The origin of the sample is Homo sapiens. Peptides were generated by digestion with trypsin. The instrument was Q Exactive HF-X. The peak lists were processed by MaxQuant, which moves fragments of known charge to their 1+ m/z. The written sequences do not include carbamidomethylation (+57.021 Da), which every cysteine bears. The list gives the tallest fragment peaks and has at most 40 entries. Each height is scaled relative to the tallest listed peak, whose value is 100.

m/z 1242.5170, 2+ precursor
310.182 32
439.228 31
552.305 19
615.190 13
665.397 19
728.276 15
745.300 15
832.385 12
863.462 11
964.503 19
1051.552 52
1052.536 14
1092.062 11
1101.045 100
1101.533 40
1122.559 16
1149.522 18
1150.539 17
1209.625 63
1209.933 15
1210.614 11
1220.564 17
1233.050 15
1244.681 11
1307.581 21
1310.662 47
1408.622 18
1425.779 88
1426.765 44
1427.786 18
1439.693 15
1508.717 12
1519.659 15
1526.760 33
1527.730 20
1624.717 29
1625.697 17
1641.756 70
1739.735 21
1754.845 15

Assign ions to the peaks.
310.182 → y2
439.228 → y3
552.305 → y4
615.190 → b6-NH3
665.397 → y5
728.276 → b7-NH3
745.300 → b7
832.385 → y6
863.462 → y7-H3PO4
964.503 → y8-H3PO4
1051.552 → y9-H3PO4
1122.559 → y10-H3PO4
1149.522 → y9
1209.625 → y11-H3PO4
1220.564 → y10
1307.581 → y11
1310.662 → y12-H3PO4
1408.622 → y12
1439.693 → y13-H3PO4
1519.659 → y13-H2O
1624.717 → y14
1641.756 → y15-H3PO4
1739.735 → y15
1754.845 → y16-H3PO4

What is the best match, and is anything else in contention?
GSDEENLDSETSASTES[Phospho]LLEER[Label:13C(6)]
Confidence: confident

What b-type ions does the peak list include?
b7.

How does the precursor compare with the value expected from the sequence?
The m/z should be 1242.5157 in theory, so the error is +1.1 ppm.

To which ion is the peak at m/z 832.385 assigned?
The m/z 832.385 peak is y6, meaning the last 6 residues (SLLEER), charge 1+.

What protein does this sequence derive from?
Unconventional myosin-IXb (MYO9B, Q13459), residues 1991 to 2012.